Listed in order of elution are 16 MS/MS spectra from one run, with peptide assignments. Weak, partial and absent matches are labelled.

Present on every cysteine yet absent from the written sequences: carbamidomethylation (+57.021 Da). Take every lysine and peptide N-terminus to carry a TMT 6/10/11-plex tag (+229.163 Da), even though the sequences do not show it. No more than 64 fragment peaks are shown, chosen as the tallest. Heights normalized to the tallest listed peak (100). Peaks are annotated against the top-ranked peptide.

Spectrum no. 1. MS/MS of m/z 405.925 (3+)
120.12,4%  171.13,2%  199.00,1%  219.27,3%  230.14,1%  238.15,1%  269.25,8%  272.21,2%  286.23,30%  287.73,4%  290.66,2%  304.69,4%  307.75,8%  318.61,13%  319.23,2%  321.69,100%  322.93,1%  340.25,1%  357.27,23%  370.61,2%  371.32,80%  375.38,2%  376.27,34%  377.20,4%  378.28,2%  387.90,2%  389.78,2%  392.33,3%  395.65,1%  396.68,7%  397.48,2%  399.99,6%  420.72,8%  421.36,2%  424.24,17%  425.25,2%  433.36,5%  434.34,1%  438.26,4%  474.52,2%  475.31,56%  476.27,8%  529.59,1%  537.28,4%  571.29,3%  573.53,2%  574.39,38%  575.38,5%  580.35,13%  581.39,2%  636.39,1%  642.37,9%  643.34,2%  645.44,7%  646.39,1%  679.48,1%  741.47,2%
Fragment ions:
376.27 → y1
475.31 → y2
574.39 → y3
287.73 → y3^2
645.44 → y4
396.68 → y5^2
424.24 → b2
571.29 → b3
286.23 → b3^2
642.37 → b4
321.69 → b4^2
741.47 → b5
371.32 → b5^2
420.72 → b6^2
120.12 → imm F
377.20 → y1 iso1
425.25 → b2 iso1
476.27 → y2 iso1
575.38 → y3 iso1
643.34 → b4 iso1
646.39 → y4 iso1
Plausible peptides:
1. GHFAVVK (confidence 0.99)
Intensity explained: 76%

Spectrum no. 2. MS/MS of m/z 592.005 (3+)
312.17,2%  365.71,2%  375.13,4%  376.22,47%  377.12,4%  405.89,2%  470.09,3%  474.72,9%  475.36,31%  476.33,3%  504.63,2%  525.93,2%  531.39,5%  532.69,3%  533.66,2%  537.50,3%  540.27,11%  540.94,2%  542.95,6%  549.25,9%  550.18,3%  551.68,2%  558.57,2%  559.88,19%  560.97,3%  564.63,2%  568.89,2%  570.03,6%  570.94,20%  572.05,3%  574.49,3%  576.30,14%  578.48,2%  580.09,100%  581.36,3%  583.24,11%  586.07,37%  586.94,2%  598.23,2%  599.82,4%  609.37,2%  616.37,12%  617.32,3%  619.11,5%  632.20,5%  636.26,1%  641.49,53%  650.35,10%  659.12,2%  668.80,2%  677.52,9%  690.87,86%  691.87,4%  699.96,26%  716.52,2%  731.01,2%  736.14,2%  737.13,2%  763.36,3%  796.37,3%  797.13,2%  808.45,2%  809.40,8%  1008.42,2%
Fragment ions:
376.22 → y1
475.36 → y2
576.30 → y3
677.52 → y4
531.39 → y8^2
580.09 → y9^2
616.37 → b4
549.25 → b9^2
599.82 → b10^2
650.35 → b11^2
699.96 → b12^2
570.94 → y9-H2O^2
540.27 → b9-H2O^2
641.49 → b11-H2O^2
690.87 → b12-H2O^2
586.07 → p-H2O^3
377.12 → y1 iso1
476.33 → y2 iso1
617.32 → b4 iso1
Plausible peptides:
1. TSPTPPESATTVK (confidence 0.99)
Intensity explained: 76%

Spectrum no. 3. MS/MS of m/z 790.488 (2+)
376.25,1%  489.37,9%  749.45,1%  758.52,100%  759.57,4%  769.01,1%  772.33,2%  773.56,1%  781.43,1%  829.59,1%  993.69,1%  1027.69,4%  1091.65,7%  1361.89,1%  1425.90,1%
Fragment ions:
376.25 → y1
489.37 → y2
829.59 → b3
1091.65 → b5
Plausible peptides:
1. KLEM[+15.9949]DLK (confidence 0.40)
2. KEDM[+15.9949]LLK (confidence 0.25)
3. KEIM[+15.9949]DLK (confidence 0.15)
Different peptides fit this precursor.

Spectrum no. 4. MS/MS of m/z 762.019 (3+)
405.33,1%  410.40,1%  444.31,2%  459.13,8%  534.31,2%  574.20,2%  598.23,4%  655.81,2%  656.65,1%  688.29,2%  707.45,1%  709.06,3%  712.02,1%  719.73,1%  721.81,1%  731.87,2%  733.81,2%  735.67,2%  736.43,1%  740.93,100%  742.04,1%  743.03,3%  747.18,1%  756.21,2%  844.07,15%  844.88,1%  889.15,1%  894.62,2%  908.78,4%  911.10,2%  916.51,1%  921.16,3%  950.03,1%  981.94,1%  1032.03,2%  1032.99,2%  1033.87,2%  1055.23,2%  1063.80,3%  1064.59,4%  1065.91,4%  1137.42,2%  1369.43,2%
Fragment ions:
598.23 → y4
921.16 → y12^2
444.31 → b2
459.13 → b4^2
574.20 → b6^2
844.07 → b10^2
908.78 → b11^2
Plausible peptides:
1. VDKDCAYCTDEM[+15.9949]FR (confidence 0.99)
Intensity explained: 19%

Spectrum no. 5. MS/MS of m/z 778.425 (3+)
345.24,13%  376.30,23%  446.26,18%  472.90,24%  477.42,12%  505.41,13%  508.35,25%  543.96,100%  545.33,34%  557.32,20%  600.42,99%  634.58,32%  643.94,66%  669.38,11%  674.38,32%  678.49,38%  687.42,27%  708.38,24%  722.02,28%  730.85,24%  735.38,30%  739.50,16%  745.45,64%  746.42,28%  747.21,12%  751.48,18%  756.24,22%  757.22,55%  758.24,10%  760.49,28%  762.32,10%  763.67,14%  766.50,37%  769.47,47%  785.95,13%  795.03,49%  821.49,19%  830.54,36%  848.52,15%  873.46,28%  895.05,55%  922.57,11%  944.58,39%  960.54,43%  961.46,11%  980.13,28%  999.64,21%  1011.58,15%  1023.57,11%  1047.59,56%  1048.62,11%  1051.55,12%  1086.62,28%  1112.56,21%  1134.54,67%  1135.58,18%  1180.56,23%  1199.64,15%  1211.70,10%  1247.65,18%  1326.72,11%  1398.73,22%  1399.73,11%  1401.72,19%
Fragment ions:
446.26 → y4
545.33 → y5
674.38 → y6
745.45 → y7
873.46 → y8
960.54 → y9
1047.59 → y10
1134.54 → y11
1247.65 → y12
472.90 → b6^2
508.35 → b7^2
1086.62 → b8
543.96 → b8^2
1199.64 → b9
600.42 → b9^2
643.94 → b10^2
687.42 → b11^2
730.85 → b12^2
795.03 → b13^2
830.54 → b14^2
895.05 → b15^2
980.13 → b17^2
1023.57 → b18^2
678.49 → b11-H2O^2
722.02 → b12-H2O^2
785.95 → b13-H2O^2
821.49 → b14-H2O^2
944.58 → b6 or b16^2
746.42 → y7 iso1
961.46 → y9 iso1
1048.62 → y10 iso1
1135.58 → y11 iso1
Plausible peptides:
1. RLQTSEAALSSSQAEVASLR (confidence 0.99)
Intensity explained: 64%

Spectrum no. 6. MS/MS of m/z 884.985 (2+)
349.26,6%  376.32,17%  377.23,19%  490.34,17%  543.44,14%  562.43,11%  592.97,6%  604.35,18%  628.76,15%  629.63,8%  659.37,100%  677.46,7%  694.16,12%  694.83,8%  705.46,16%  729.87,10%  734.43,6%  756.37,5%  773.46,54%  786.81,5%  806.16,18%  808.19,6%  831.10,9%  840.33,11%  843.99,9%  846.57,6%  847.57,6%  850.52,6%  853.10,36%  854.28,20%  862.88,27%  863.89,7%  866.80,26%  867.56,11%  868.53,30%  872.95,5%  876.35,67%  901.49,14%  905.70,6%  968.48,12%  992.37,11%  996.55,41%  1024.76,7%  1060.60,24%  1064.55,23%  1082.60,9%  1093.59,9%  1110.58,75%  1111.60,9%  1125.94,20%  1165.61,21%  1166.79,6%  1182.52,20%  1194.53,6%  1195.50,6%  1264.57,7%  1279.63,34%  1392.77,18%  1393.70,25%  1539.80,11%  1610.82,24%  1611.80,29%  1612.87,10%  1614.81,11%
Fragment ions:
376.32 → y1
562.43 → y3
659.37 → y4
773.46 → y5
901.49 → y6
1064.55 → y7
1165.61 → y8
1279.63 → y9
1392.77 → y10
377.23 → b1
490.34 → b2
604.35 → b3
705.46 → b4
868.53 → b5
996.55 → b6
1110.58 → b7
1264.57 → b9
1393.70 → b10
756.37 → y5-NH3
850.52 → b5-H2O
1093.59 → b7-NH3
349.26 → a1
677.46 → a4
1082.60 → a7
876.35 → p-H2O^2
1111.60 → b7 iso1
1166.79 → y8 iso1
Plausible peptides:
1. FLNTYQNPGEK (confidence 0.99)
Intensity explained: 58%

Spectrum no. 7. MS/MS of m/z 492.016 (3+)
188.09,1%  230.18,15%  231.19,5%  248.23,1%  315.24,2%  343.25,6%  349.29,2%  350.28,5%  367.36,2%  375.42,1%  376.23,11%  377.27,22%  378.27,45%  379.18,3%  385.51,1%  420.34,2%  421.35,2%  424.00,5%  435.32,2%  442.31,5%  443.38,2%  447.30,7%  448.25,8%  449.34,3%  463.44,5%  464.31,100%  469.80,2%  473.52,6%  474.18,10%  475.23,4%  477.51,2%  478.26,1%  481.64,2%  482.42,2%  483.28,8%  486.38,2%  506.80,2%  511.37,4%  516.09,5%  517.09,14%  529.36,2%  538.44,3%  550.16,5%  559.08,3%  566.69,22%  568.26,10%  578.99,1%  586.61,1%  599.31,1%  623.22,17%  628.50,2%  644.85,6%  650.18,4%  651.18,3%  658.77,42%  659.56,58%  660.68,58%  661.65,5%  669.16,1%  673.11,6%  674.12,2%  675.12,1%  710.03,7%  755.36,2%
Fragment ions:
376.23 → y1
473.52 → y4^2
517.09 → y5^2
566.69 → y6^2
378.27 → y6^3
343.25 → b1
442.31 → b2
511.37 → b3-H2O
443.38 → b2 iso1
Plausible peptides:
1. LVSVLKK (confidence 0.90)
Intensity explained: 20%

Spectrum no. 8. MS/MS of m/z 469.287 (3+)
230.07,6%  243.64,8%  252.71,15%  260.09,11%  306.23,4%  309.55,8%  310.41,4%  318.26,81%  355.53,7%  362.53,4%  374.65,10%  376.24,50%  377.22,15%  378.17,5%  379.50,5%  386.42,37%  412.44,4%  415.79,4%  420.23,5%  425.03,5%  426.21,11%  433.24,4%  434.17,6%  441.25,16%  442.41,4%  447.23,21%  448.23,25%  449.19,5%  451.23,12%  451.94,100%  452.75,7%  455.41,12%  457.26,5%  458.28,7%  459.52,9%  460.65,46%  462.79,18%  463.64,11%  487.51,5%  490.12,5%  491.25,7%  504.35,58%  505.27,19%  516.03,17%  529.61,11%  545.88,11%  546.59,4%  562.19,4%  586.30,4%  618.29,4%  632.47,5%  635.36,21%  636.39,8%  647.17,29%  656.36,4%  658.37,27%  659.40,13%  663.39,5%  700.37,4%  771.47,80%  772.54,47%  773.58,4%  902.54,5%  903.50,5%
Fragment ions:
376.24 → y1
504.35 → y2
252.71 → y2^2
635.36 → y3
318.26 → y3^2
374.65 → y4^2
658.37 → b4
771.47 → b5
386.42 → b5^2
902.54 → b6
451.94 → b6^2
516.03 → b7^2
618.29 → y3-NH3
377.22 → y1 iso1
505.27 → y2 iso1
636.39 → y3 iso1
659.40 → b4 iso1
772.54 → b5 iso1
Plausible peptides:
1. VTDIIMQK (confidence 0.95)
Intensity explained: 60%

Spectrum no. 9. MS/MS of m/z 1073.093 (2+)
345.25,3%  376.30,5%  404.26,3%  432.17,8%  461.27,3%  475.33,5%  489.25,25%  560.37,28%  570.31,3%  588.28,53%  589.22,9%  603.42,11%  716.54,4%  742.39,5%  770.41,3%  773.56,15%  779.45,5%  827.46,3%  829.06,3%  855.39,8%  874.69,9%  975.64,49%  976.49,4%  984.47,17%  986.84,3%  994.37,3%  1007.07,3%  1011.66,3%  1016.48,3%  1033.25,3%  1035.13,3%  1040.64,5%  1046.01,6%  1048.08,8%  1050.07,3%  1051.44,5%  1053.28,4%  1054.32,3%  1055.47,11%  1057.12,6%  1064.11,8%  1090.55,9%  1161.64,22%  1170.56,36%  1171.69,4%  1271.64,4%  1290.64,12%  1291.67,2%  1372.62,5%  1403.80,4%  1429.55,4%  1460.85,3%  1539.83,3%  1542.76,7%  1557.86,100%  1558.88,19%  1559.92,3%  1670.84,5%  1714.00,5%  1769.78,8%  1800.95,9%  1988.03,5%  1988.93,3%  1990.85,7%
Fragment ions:
376.30 → y1
475.33 → y2
603.42 → y3
716.54 → y4
773.56 → y5
874.69 → y6
975.64 → y7
1090.55 → y8
1161.64 → y9
1290.64 → y10
1403.80 → y11
1460.85 → y12
1557.86 → y13
779.45 → y13^2
829.06 → y14^2
1714.00 → y15
1800.95 → y16
345.25 → b1
432.17 → b2
489.25 → b3
588.28 → b4
742.39 → b6
855.39 → b7
984.47 → b8
1055.47 → b9
1170.56 → b10
1271.64 → b11
1372.62 → b12
1429.55 → b13
1542.76 → b14
1670.84 → b15
1769.78 → b16
1539.83 → y13-H2O
770.41 → y13-H2O^2
570.31 → b4-H2O
404.26 → a2
461.27 → a3
560.37 → a4
827.46 → a7
1064.11 → p-H2O^2
589.22 → b4 iso1
976.49 → y7 iso1
1171.69 → b10 iso1
1291.67 → y10 iso1
1558.88 → y13 iso1
Plausible peptides:
1. DSGVPGLEADTTGIQVK (confidence 0.99)
Intensity explained: 88%

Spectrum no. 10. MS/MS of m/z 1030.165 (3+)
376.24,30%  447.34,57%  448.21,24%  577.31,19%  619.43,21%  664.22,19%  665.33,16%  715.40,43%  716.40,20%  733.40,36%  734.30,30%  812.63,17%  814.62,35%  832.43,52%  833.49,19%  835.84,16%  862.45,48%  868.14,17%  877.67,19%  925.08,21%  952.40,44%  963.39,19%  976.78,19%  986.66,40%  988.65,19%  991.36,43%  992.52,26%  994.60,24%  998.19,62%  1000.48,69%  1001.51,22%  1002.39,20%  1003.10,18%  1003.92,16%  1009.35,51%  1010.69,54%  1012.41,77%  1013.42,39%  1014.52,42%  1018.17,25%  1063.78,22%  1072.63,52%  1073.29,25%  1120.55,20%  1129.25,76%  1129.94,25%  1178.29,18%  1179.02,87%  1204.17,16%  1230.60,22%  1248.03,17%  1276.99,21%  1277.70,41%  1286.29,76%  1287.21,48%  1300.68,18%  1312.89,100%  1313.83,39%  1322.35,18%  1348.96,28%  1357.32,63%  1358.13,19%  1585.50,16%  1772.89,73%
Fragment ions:
376.24 → y1
447.34 → y2
619.43 → y4
733.40 → y5
832.43 → y6
577.31 → b3
664.22 → b4
862.45 → b6
1072.63 → b18^2
1129.25 → b19^2
1179.02 → b20^2
1286.29 → b22^2
1357.32 → b24^2
1204.17 → y21-H2O^2
963.39 → b16-H2O^2
1276.99 → b22-H2O^2
833.49 → y6 iso1
Plausible peptides:
1. MSESPTPCSGSSFEETEALVNTAAK (confidence 0.90)
Intensity explained: 32%

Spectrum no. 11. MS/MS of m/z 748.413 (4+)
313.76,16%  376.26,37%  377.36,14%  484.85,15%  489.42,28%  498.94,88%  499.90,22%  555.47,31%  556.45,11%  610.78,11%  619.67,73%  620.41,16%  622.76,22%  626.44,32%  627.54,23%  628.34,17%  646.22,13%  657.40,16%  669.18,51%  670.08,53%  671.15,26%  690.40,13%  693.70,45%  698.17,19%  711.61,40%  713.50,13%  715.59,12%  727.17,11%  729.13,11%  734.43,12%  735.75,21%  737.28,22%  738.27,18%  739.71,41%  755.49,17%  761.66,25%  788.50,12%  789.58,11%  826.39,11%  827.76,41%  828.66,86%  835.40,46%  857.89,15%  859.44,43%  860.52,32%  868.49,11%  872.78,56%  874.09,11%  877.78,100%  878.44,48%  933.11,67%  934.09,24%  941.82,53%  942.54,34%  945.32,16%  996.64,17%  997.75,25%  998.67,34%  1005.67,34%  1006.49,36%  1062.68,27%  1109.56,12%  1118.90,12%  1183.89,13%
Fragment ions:
376.26 → y1
489.42 → y2
626.44 → y3
313.76 → y3^2
755.49 → y4
868.49 → y5
670.08 → y10^2
735.75 → y11^2
827.76 → y13^2
711.61 → y17^3
657.40 → b4
788.50 → b5
859.44 → b6
498.94 → b7^2
669.18 → b10^2
761.66 → b12^2
1005.67 → b17^2
1118.90 → b19^2
872.78 → b22^3
555.47 → b8^2 or y8^2
619.67 → b9^2 or y9^2
877.78 → y14^2 or b14^2
941.82 → y15^2 or b15^2
996.64 → b7 or b17-H2O^2
1109.56 → b8 or y8
Plausible peptides:
1. LQGEMAHIQVGQMTQAGLLEHLK (confidence 0.99)
Intensity explained: 49%

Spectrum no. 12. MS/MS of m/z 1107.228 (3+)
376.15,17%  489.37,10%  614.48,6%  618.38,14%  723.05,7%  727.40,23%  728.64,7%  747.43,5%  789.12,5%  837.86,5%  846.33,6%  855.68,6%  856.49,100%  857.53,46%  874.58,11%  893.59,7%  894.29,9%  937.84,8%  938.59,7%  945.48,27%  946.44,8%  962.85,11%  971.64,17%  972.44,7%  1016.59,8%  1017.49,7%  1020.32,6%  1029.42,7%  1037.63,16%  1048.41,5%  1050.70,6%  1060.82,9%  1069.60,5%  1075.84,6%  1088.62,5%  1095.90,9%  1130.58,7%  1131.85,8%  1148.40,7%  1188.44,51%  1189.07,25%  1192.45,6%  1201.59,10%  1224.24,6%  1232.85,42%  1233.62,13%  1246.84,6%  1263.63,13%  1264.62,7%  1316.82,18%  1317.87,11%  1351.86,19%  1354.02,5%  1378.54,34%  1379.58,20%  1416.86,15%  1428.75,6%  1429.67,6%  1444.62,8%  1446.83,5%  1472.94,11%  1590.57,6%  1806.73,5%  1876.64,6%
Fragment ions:
376.15 → y1
489.37 → y2
618.38 → y3
874.58 → y5
945.48 → y6
1016.59 → y7
1130.58 → y8
1201.59 → y9
1316.82 → y10
1444.62 → y11
723.05 → y11^2
971.64 → y16^2
1232.85 → y20^2
1354.02 → y22^2
614.48 → b4
727.40 → b5
856.49 → b6
1263.63 → b9
1378.54 → b10
1590.57 → b12
846.33 → b13^2
1095.90 → b18^2
1188.44 → b20^2
1351.86 → b23^2
1472.94 → b25^2
962.85 → y16-H2O^2 or y16-NH3^2
857.53 → b6 iso1
946.44 → y6 iso1
1264.62 → b9 iso1
1317.87 → y10 iso1
1379.58 → b10 iso1
Plausible peptides:
1. ALEALEPM[+15.9949]YDPDTLAQDANAAQQELK (confidence 0.99)
Intensity explained: 70%

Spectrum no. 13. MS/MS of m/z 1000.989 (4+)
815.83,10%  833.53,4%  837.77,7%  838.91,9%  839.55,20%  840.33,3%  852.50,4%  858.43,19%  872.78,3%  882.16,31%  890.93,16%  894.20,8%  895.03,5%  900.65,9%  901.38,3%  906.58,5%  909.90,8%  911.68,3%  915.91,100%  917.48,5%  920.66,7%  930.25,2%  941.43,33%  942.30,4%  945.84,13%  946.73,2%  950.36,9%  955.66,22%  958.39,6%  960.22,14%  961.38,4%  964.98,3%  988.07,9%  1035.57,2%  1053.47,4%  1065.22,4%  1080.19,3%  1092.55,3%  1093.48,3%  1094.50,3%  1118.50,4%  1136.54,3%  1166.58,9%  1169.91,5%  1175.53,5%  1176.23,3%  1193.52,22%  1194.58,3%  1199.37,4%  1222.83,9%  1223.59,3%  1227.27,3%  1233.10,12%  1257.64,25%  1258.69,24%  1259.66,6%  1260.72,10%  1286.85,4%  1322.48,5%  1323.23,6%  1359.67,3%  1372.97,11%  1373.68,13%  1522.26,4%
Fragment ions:
960.22 → y11
1257.64 → y14
1136.54 → b6
894.20 → b11^2
1222.83 → b17^2
1286.85 → b19^2
1372.97 → b21^2
961.38 → y11 iso1
1258.69 → y14 iso1
Plausible peptides:
1. DDDFGKYNFLLQEDGDLAGATPEAPAAAATATTGE (confidence 0.90)
Intensity explained: 16%

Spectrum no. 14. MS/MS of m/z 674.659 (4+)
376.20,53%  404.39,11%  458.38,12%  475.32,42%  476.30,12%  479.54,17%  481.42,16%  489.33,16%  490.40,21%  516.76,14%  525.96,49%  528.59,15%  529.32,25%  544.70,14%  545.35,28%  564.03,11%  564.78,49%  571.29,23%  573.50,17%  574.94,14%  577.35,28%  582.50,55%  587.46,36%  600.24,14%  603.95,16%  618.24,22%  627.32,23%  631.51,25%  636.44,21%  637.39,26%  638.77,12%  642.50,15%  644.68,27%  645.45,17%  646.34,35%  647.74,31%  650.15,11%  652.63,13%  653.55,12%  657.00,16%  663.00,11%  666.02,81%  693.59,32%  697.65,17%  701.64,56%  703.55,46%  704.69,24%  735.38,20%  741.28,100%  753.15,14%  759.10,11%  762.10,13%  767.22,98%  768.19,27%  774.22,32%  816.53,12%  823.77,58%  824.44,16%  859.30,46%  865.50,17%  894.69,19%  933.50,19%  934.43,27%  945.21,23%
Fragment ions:
376.20 → y1
475.32 → y2
816.53 → y5
587.46 → y6^2
701.64 → y8^2
767.22 → y9^2
823.77 → y10^2
859.30 → y11^2
894.69 → y12^2
945.21 → y13^2
458.38 → b2
571.29 → b3
404.39 → b5^2
490.40 → b7^2
525.96 → b8^2
582.50 → b9^2
647.74 → b10^2
762.10 → b12^2
741.28 → b16^3
774.22 → b17^3
476.30 → y2 iso1
Plausible peptides:
1. LDLVHTAALMLDKNNLVK (confidence 0.99)
Intensity explained: 46%

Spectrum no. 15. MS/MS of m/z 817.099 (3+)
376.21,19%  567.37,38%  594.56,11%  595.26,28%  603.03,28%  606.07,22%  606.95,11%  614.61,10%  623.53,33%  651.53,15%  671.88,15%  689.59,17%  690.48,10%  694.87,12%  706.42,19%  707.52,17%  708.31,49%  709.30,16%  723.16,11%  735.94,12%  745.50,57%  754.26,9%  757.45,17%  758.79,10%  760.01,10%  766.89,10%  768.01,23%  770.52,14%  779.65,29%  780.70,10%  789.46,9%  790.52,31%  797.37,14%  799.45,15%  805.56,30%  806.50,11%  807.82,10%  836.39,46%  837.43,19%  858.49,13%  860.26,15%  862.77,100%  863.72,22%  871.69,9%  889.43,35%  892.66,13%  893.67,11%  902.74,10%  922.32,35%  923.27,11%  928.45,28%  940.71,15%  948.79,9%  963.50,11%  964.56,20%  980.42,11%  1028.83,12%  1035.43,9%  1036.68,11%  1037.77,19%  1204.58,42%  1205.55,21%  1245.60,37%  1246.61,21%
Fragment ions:
595.26 → y5
708.31 → y6
922.32 → y8
1035.43 → y9
1245.60 → y11
623.53 → y11^2
694.87 → y13^2
758.79 → y14^2
836.39 → b5
567.37 → b8^2
1204.58 → b9
651.53 → b10^2
871.69 → b14^2
928.45 → b15^2
862.77 → b14-H2O^2
709.30 → y6 iso1
837.43 → b5 iso1
923.27 → y8 iso1
1205.55 → b9 iso1
1246.61 → y11 iso1
Plausible peptides:
1. DYTNLPEAAPLLTILDM[+15.9949]SAR (confidence 0.90)
Intensity explained: 44%

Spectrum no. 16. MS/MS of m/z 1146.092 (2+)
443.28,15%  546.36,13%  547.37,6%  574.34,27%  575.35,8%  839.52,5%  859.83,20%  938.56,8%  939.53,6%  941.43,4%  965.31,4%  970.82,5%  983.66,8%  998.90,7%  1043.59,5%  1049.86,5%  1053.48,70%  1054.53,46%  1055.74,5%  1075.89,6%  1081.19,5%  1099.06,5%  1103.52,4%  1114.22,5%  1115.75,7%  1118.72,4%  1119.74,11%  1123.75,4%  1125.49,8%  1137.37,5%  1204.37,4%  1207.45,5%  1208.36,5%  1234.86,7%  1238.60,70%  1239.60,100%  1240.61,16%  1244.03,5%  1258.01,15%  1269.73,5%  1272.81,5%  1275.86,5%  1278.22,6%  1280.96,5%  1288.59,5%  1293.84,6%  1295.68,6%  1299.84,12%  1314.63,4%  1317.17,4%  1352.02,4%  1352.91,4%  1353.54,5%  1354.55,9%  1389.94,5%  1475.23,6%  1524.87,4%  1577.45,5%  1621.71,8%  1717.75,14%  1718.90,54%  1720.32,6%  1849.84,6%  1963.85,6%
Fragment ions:
941.43 → y7
1238.60 → y10
1353.54 → y11
1717.75 → y15
859.83 → y15^2
443.28 → b2
574.34 → b3
839.52 → b6
938.56 → b7
1053.48 → b8
546.36 → a3
575.35 → b3 iso1
1054.53 → b8 iso1
Plausible peptides:
1. VNMPPAVDPAEFFVLMER (confidence 0.90)
Intensity explained: 40%

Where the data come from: Taxonomy: Homo sapiens. Sample conditions: fraction: 18. The enzyme used for digestion was trypsin. Acquired on Orbitrap Fusion Lumos with CID. MS2 resolution: low (0.5 m/z tolerance).